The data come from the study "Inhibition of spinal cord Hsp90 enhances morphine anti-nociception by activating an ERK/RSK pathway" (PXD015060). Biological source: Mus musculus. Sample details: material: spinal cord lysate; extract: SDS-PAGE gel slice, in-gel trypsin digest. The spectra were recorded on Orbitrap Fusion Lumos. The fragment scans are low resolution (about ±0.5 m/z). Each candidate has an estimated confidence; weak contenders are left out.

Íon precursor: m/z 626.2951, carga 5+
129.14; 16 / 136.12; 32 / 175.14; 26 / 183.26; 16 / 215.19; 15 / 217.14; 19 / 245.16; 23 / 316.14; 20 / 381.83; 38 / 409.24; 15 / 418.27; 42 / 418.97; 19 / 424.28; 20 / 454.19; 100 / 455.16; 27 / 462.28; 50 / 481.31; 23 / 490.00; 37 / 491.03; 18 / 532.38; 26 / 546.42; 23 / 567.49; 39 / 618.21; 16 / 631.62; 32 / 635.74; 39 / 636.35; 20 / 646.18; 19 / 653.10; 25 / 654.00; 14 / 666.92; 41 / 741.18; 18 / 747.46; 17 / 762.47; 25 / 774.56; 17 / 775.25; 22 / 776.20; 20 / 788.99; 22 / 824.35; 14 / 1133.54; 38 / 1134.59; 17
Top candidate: not identified
Precursor neutral mass: 3126.439 Da